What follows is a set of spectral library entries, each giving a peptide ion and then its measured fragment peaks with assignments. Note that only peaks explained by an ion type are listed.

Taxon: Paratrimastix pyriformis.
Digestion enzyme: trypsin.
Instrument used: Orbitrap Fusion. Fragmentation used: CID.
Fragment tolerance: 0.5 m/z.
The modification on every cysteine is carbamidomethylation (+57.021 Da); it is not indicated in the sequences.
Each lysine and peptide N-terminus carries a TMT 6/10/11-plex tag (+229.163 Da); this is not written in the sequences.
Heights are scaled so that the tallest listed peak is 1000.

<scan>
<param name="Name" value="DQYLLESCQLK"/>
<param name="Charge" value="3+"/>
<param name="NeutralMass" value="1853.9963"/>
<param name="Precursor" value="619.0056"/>
<m_z>376.2 377.2 389.2 431.8 432.8 489.3 490.3 496.2 530.7 539.6 600.4 610.3 674.8 683.7 740.4 749.3 777.3 862.4 864.4 991.6 992.8 1078.6</m_z>
<rel>827 77 52 76 114 373 64 191 63 126 115 54 43 135 1000 137 65 159 51 231 41 60</rel>
<ann>"y1" "y1 iso1" "y4++" "b5++" "y5++" "y2" "y2 iso1" "b6++" "b7-H2O++" "b7++" "y3-NH3" "y8++" "b9-H2O++" "b9++" "b10++" "b4" "y4" "b5" "y5" "b6" "b6 iso1" "b7"</ann>
</scan>
Chance of being right: 99%

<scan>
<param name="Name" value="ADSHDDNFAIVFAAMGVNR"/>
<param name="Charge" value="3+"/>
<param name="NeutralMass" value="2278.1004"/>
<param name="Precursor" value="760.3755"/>
<m_z>289.2 416.2 435.6 445.2 492.7 566.3 576.2 577.2 601.8 647.3 649.5 658.3 707.9 718.5 781.3 816.9 852.4 865.5 866.5 918.1 932.3 946.6 964.5 996.0 1053.1 1077.6 1078.5 1148.7 1149.8</m_z>
<rel>26 28 37 271 94 314 181 25 821 289 48 1000 751 262 251 422 498 452 45 179 53 162 356 96 53 155 24 76 22</rel>
<ann>"y2" "b2" "b6++" "y4" "b7++" "b8++" "y5" "y5 iso1" "b9++" "y6" "b10-H2O++" "b10++" "b11++" "y7" "b12++" "b13++" "b14++" "y8" "y8 iso1" "b15++" "y17++" "b16++" "y9" "b17++" "b18++" "y10" "y10 iso1" "y11" "y11 iso1"</ann>
</scan>
Chance of being right: 99%

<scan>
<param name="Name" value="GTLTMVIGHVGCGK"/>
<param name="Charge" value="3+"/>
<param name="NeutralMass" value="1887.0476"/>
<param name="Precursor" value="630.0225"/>
<m_z>376.3 433.3 443.8 472.3 528.7 570.3 593.2 619.8 624.1 650.3 651.4 733.5 749.4 750.4 757.3 832.5 833.6 1002.6 1003.5</m_z>
<rel>143 139 290 132 133 662 149 485 140 1000 301 181 448 121 116 182 91 250 118</rel>
<ann>"y1" "y2" "y6++" "y7++" "y8++ or y13-H2O+++" "b9++" "y3" "b10++" "parent-H2O+++" "y4" "y4 iso1" "b5" "y5" "y5 iso1" "b13++" "b6" "b6 iso1" "b8" "b8 iso1"</ann>
</scan>
Chance of being right: 99%